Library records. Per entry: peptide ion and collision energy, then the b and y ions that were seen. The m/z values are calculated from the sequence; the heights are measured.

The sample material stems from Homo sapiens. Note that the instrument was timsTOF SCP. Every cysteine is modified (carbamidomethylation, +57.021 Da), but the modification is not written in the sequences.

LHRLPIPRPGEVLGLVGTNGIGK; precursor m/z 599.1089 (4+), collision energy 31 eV
- 1039.11 (0.682) (b20++)
- 915.53 (0.461) (y10+)
- 903.05 (0.584) (b17++)
- 825.00 (0.377) (b15++)
- 768.46 (0.584) (b14++)
- 745.42 (0.500) (y8+)
- 739.95 (0.149) (b13++)
- 683.41 (0.643) (b12++)
- 646.35 (0.682) (y7+)
- 633.88 (1.000) (b11++)
- 589.33 (0.760) (y6+)
- 407.25 (0.701) (b3+)
- 374.24 (0.656) (y4+)

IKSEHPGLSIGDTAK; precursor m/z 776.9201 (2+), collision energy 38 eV
- 1406.73 (0.173) (b14+)
- 1335.69 (0.177) (b13+)
- 1311.65 (0.088) (y13+)
- 1234.64 (0.099) (b12+)
- 1095.58 (0.251) (y11+)
- 1062.59 (0.159) (b10+)
- 958.52 (0.399) (y10+)
- 949.51 (0.290) (b9+)
- 862.48 (0.382) (b8+)
- 861.47 (0.318) (y9+)
- 749.39 (0.459) (b7+)
- 692.37 (0.283) (b6+)
- 691.36 (0.307) (y7+)
- 604.33 (0.329) (y6+)
- 595.32 (1.000) (b5+)
- 491.25 (0.304) (y5+)
- 458.26 (0.216) (b4+)
- 329.22 (0.311) (b3+)
- 319.20 (0.293) (y3+)

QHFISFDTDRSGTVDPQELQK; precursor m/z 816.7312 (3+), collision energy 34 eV
- 1151.54 (0.070) (b20++)
- 1092.03 (0.070) (y19++)
- 1018.50 (0.562) (y18++)
- 961.96 (0.688) (y17++)
- 787.39 (0.703) (y14++)
- 746.84 (1.000) (b13++)
- 742.41 (0.797) (y6+)
- 679.36 (0.758) (y12++)
- 526.28 (0.492) (b4+)
- 413.19 (0.844) (b3+)
- 266.12 (0.906) (b2+)

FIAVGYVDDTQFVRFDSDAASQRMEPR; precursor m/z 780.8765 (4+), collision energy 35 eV
- 1235.57 (0.216) (y21++)
- 1186.04 (0.307) (y20++)
- 956.46 (0.383) (y16++)
- 903.45 (0.096) (y7+)
- 879.95 (0.026) (b15++)
- 865.45 (0.251) (b8+)
- 833.39 (0.281) (y14++)
- 651.35 (0.254) (b6+)
- 624.29 (0.404) (y11++)
- 523.26 (0.316) (y9++)
- 488.29 (0.178) (b5+)
- 431.27 (0.518) (b4+)
- 332.20 (1.000) (b3+)
- 272.17 (0.178) (y2+)
- 261.16 (0.371) (b2+)

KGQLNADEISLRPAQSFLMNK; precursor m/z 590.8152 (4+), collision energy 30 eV
- 969.50 (0.283) (b9+)
- 867.44 (0.352) (y7+)
- 856.42 (0.761) (b8+)
- 817.44 (0.396) (y14++)
- 752.92 (0.780) (y13++)
- 747.41 (0.390) (b14++)
- 739.38 (0.421) (y6+)
- 727.37 (0.686) (b7+)
- 696.38 (1.000) (y12++)
- 652.86 (0.384) (y11++)
- 652.35 (0.421) (y5+)
- 612.35 (0.214) (b6+)
- 596.32 (0.509) (y10++)
- 541.31 (0.126) (b5+)
- 505.28 (0.673) (y4+)
- 428.71 (0.522) (b8++)
- 427.27 (0.503) (b4+)
- 392.20 (0.308) (y3+)
- 314.18 (0.579) (b3+)
- 261.16 (0.390) (y2+)

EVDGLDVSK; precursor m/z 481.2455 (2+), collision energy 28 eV
- 832.44 (0.530) (y8+)
- 733.37 (1.000) (y7+)
- 618.35 (0.460) (y6+)
- 561.32 (0.455) (y5+)
- 448.24 (0.441) (y4+)
- 401.17 (0.498) (b4+)
- 333.21 (0.629) (y3+)

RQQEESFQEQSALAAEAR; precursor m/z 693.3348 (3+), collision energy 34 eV
- 1173.59 (0.329) (y11+)
- 1162.51 (0.316) (b9+)
- 1045.53 (0.120) (y10+)
- 1033.47 (0.544) (b8+)
- 916.48 (0.392) (y9+)
- 905.41 (0.475) (b7+)
- 816.88 (0.607) (b14++)
- 788.43 (0.380) (y8+)
- 758.34 (0.481) (b6+)
- 701.39 (0.532) (y7+)
- 689.31 (0.570) (b11++)
- 671.31 (1.000) (b5+)
- 630.36 (0.816) (y6+)
- 587.30 (0.532) (y11++)
- 581.76 (0.690) (b9++)
- 542.27 (0.367) (b4+)
- 517.27 (0.595) (y5+)
- 517.24 (0.791) (b8++)
- 453.21 (0.766) (b7++)
- 446.24 (0.500) (y4+)
- 413.23 (0.348) (b3+)
- 379.68 (0.076) (b6++)
- 375.20 (0.437) (y3+)
- 336.16 (0.551) (b5++)
- 285.17 (0.715) (b2+)
- 246.16 (0.734) (y2+)

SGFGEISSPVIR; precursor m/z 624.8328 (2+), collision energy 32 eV
- 1104.60 (0.124) (y10+)
- 961.46 (0.049) (b10+)
- 957.54 (0.752) (y9+)
- 900.51 (0.209) (y8+)
- 771.47 (0.542) (y7+)
- 678.31 (0.246) (b7+)
- 658.39 (1.000) (y6+)
- 591.28 (0.024) (b6+)
- 571.36 (0.285) (y5+)
- 484.32 (0.323) (y4+)
- 478.19 (0.258) (b5+)
- 349.15 (0.258) (b4+)
- 292.13 (0.207) (b3+)
- 288.20 (0.170) (y2+)

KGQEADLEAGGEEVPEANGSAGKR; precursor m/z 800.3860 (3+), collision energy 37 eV
- 1214.61 (0.064) (y12+)
- 986.50 (0.764) (y10+)
- 943.45 (0.393) (y19++)
- 942.45 (0.557) (b9+)
- 760.41 (0.207) (y8+)
- 707.33 (0.700) (b14++)
- 689.37 (0.543) (y7+)
- 593.27 (0.857) (b12++)
- 528.75 (0.400) (b11++)
- 493.75 (1.000) (y10++)

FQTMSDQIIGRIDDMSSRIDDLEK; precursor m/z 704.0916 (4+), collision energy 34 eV
- 1153.57 (0.386) (y20++)
- 988.51 (0.931) (y17++)
- 531.77 (1.000) (y9++)
- 508.22 (0.940) (b4+)
- 504.27 (0.990) (y4+)
- 389.24 (0.456) (y3+)
- 377.18 (0.980) (b3+)
- 276.16 (0.951) (y2+)
- 276.13 (0.901) (b2+)

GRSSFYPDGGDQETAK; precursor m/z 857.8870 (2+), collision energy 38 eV
- 1024.45 (0.200) (b10+)
- 1017.45 (0.180) (y10+)
- 967.43 (0.220) (b9+)
- 910.41 (0.400) (b8+)
- 805.37 (0.265) (y8+)
- 698.33 (1.000) (b6+)
- 691.33 (0.140) (y6+)
- 576.30 (0.275) (y5+)
- 535.26 (0.400) (b5+)

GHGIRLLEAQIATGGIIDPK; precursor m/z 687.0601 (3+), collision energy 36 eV
- 1075.60 (0.249) (b10+)
- 984.57 (0.303) (y10+)
- 947.54 (0.199) (b9+)
- 876.51 (0.335) (b8+)
- 871.49 (0.217) (y9+)
- 847.99 (0.521) (y16++)
- 800.45 (0.457) (y8+)
- 747.46 (0.213) (b7+)
- 737.91 (0.407) (b15++)
- 699.40 (0.321) (y7+)
- 642.38 (0.339) (y6+)
- 634.38 (0.371) (b6+)
- 630.36 (0.131) (b12++)
- 594.85 (0.190) (b11++)
- 538.30 (1.000) (b10++)
- 521.29 (0.253) (b5+)
- 474.27 (0.403) (b9++)
- 472.28 (0.172) (y4+)
- 438.76 (0.950) (b8++)
- 365.19 (0.407) (b4+)
- 244.17 (0.466) (y2+)

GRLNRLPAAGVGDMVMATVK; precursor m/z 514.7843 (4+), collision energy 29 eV
- 951.46 (0.263) (y9+)
- 922.00 (0.123) (y18++)
- 894.44 (0.211) (y8+)
- 819.93 (0.029) (b16++)
- 779.42 (0.208) (y7+)
- 754.41 (0.465) (b15++)
- 710.44 (0.281) (b6+)
- 704.88 (0.380) (b14++)
- 648.37 (0.415) (y6+)
- 639.36 (1.000) (b13++)
- 581.84 (0.564) (b12++)
- 553.33 (0.728) (b11++)
- 549.31 (0.564) (y5+)
- 503.80 (0.368) (b10++)
- 475.29 (0.178) (b9++)
- 439.77 (0.313) (b8++)
- 418.27 (0.710) (y4+)
- 390.21 (0.216) (y7++)
- 347.23 (0.450) (y3+)
- 246.18 (0.363) (y2+)